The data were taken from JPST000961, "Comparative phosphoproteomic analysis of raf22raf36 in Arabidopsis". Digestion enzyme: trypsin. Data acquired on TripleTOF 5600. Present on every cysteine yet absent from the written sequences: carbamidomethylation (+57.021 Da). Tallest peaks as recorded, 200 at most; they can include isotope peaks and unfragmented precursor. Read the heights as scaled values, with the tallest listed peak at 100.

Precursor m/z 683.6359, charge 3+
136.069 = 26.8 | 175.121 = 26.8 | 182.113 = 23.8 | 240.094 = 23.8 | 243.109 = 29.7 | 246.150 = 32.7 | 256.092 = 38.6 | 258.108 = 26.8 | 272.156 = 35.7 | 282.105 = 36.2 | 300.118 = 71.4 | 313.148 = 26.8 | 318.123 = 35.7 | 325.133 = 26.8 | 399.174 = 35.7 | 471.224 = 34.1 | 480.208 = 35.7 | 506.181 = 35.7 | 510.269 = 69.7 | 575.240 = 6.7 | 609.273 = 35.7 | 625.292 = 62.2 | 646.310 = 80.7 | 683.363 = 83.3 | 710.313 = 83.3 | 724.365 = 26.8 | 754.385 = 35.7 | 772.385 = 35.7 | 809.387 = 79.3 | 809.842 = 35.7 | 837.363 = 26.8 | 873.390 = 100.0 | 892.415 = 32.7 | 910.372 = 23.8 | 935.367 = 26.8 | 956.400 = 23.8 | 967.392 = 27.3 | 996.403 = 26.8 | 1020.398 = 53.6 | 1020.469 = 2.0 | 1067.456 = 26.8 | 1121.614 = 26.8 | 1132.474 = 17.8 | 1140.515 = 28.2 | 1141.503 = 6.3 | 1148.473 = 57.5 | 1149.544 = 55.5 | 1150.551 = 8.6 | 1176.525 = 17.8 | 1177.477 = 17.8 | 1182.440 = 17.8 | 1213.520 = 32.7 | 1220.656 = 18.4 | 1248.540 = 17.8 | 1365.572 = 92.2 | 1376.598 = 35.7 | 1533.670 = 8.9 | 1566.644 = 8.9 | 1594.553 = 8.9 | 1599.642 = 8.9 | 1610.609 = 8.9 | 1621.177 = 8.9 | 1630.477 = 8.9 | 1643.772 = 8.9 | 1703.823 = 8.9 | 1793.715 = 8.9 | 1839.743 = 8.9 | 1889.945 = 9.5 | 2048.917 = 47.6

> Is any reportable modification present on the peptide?
Yes, specifically oxidation on M11 and oxidation on M15.

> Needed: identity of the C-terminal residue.
It is arginine (R).

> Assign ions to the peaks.
y(1) = 175.121; NGA internal = 243.109; b(3)-H2O = 300.118; y(5) = 609.273; y(6) = 710.313; b(8)-H2O = 754.385; b(8) = 772.385; y(14)^2 = 809.842; y(7) = 873.390; y(8) = 1020.398; y(9) = 1148.473; b(11) = 1176.525; y(10)-CH4SO = 1213.520; y(11) = 1376.598

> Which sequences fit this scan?
DTTLNGAVEQM(ox)YTEM(ox)ASR 0.99